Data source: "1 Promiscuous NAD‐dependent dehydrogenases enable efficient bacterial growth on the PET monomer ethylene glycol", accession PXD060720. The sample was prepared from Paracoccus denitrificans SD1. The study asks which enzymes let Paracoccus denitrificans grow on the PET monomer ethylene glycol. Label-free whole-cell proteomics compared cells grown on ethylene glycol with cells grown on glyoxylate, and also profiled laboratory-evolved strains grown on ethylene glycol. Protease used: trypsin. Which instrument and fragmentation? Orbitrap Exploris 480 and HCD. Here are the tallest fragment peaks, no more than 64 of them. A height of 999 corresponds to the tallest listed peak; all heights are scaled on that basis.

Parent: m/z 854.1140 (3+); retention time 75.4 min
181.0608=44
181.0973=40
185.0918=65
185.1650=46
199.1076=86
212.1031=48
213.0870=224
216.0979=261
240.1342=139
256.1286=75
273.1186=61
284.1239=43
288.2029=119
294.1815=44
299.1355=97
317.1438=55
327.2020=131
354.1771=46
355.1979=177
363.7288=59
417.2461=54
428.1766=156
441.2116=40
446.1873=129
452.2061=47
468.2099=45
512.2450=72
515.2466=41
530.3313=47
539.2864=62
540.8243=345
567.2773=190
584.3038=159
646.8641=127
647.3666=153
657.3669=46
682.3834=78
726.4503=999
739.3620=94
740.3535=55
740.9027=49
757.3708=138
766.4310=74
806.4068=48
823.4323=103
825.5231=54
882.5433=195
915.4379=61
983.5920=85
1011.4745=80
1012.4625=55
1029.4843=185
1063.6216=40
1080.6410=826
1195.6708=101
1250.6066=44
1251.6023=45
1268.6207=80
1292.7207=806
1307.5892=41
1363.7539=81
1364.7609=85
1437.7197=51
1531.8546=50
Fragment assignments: int PT-H2O at 181.0973 | int PD-CO at 185.0918 | int PT at 199.1076 | int NP at 212.1031 | int PD at 213.0870 | b2 at 216.0979 | int PAA at 240.1342 | int PTG at 256.1286 | int SAN at 273.1186 | int APD at 284.1239 | y2 at 288.2029 | b3-H2O at 299.1355 | b3 at 317.1438 | int ANPA at 354.1771 | int PTGV at 355.1979 | y6 2+ at 363.7288 | y3 at 417.2461 | b4-H2O at 428.1766 | b4 at 446.1873 | int PDPTG at 468.2099 | y4 at 530.3313 | y10 2+ at 540.8243 | int PDPTGV at 567.2773 | int PTISAN at 584.3038 | y12 2+ at 646.8641 | y12 2+ 13C at 647.3666 | y13 2+ at 682.3834 | y6 at 726.4503 | b7-H2O at 739.3620 | b7-NH3 at 740.3535 | b7 at 757.3708 | y15 2+ at 766.4310 | y7 at 825.5231 | y8 at 882.5433 | b9 at 915.4379 | y9 at 983.5920 | b10-H2O at 1011.4745 | b10-NH3 at 1012.4625 | b10 at 1029.4843 | y10-NH3 at 1063.6216 | y10 at 1080.6410 | y11 at 1195.6708 | b13-H2O at 1250.6066 | b13-H2O 13C at 1251.6023 | b13 at 1268.6207 | y12 at 1292.7207 | y13 at 1363.7539 | y13 13C at 1364.7609 | y15 at 1531.8546
Sequence: SQTEPTISANPAAPDPTGVPVIEIR
ID confidence: very high
Mass error: +0.8 ppm; Share of listed intensity explained: 89%; Bond coverage: 17 of 24; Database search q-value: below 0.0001; Taxon: Paracoccus denitrificans; Precursor neutral mass: 2559.320 Da